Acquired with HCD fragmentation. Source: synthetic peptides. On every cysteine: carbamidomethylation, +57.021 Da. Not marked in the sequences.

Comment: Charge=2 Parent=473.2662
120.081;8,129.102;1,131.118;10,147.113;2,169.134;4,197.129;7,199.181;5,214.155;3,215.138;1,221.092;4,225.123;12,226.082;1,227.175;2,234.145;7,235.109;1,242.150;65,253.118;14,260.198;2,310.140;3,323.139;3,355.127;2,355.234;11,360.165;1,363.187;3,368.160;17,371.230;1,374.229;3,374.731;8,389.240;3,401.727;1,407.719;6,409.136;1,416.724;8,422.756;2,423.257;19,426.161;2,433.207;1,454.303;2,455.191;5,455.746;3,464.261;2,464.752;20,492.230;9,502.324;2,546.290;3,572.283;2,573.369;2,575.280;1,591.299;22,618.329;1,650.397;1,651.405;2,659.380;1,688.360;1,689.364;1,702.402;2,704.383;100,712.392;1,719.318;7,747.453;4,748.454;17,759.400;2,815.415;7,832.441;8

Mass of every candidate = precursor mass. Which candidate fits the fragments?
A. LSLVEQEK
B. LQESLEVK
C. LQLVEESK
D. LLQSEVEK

Candidate C. Per candidate, the matched b and y ions number 3 for A, 5 for B, 12 for C and 6 for D.

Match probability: 0.99
Explained peaks: 147.113 y1, 234.145 y2, 363.187 y3, 492.230 y4, 591.299 y5, 704.383 y6, 832.441 y7, 416.724 y7 2+, 242.150 b2, 355.234 b3, 454.303 b4, 712.392 b6, 129.102 y1-H2O, 815.415 y7-NH3, 407.719 y7-H2O 2+, 225.123 b2-NH3, 214.155 a2, 464.261 p-H2O 2+, 464.752 p-NH3 2+